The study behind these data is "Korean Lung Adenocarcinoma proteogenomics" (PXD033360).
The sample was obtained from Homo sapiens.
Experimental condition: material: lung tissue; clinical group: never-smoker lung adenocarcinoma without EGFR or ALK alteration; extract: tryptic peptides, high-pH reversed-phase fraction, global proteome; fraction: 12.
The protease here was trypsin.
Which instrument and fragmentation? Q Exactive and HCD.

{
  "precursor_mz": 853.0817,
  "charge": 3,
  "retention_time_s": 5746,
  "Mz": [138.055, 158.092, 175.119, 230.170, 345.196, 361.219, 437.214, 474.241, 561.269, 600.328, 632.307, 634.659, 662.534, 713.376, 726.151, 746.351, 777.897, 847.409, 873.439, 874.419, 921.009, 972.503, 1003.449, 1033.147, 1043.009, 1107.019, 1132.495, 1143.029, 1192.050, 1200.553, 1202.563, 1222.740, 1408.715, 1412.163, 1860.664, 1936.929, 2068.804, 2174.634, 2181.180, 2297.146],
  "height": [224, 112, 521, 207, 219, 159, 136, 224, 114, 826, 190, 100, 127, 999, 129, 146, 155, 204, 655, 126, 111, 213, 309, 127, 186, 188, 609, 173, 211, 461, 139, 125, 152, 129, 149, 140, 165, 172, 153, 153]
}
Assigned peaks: 175.12 y1 +R, 361.22 y3 +SV, 873.44 y8, 972.50 y9 +V, 600.33 y11++ +AR, 713.38 y13++ +PE, 777.90 y14++ +E, 1107.02 y20++, 345.20 b1 +[TMT6plex]-D, 474.24 b2 +E, 561.27 b3 +S, 632.31 b4 +A, 746.35 b5 +N, 874.42 b6 +Q, 1003.45 b7 +E, 1132.50 b8 +E, 1192.05 b20++, 158.09 y1-NH3, 1408.72 y13-NH3, 847.41 precursor-NH3+++, 230.17 whole tag
Ranked matches:
* [TMT6plex]-DESANQEEPEARVPAQSESVR (99%)
Calculated monoisotopic mass: 2556.2255 Da | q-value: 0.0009 | Taxon: Homo sapiens | Neutral mass: 2556.223 Da